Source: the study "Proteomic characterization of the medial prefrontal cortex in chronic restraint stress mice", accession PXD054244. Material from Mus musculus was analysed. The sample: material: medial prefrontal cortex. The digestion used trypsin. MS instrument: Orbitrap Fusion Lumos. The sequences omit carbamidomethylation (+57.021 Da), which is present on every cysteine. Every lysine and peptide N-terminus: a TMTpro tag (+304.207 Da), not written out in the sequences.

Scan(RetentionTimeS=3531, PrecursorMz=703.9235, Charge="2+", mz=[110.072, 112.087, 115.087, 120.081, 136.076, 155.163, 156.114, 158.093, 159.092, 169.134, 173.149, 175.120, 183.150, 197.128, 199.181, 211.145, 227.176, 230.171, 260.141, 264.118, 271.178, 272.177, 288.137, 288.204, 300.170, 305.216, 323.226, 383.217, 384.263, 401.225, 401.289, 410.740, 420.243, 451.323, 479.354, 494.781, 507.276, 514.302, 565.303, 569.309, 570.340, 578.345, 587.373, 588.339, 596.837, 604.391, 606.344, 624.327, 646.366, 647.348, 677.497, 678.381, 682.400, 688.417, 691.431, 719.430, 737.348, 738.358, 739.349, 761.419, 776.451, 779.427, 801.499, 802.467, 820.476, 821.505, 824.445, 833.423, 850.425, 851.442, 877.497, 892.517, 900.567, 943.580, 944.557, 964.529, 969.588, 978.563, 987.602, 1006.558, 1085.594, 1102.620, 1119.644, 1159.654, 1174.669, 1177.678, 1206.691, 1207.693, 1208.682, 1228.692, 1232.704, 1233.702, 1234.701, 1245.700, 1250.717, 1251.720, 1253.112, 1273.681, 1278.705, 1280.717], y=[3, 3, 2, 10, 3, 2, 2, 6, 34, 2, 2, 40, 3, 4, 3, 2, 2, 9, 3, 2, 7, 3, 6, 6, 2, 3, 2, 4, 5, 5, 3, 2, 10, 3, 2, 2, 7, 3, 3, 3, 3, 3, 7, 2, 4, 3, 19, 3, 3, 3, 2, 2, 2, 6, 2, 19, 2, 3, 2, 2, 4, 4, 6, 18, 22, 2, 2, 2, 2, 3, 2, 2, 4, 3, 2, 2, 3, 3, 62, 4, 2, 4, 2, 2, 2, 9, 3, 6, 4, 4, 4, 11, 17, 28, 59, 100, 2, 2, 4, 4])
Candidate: DSVLTWLLR, probability 0.99
Formula: C59[13C]7H108N14[15N]2O17 | Error: +5.0 ppm | Neutral mass: 1405.832 Da
Ions assigned: 175.120 = y1 | 288.204 = y2 | 401.289 = y3 | 587.373 = y4 | 688.417 = y5 | 801.499 = y6 | 900.567 = y7 | 987.602 = y8 | 420.243 = b1 | 507.276 = b2 | 606.344 = b3 | 719.430 = b4 | 820.476 = b5 | 1006.558 = b6 | 1119.644 = b7 | 158.093 = y1-NH3 | 271.178 = y2-NH3 | 384.263 = y3-NH3 | 570.340 = y4-NH3 | 969.588 = y8-H2O | 588.339 = b3-H2O | 802.467 = b5-H2O | 578.345 = a3 | 691.431 = a4 | 978.563 = a6 | 199.181 = LL-CO internal | 227.176 = LL internal | 260.141 = TW-CO internal | 272.177 = WL-CO internal | 288.137 = TW internal | 300.170 = WL internal | 514.302 = LTWL internal | 112.087 = imm R-NH3 | 159.092 = imm W | 305.216 = cleaved tag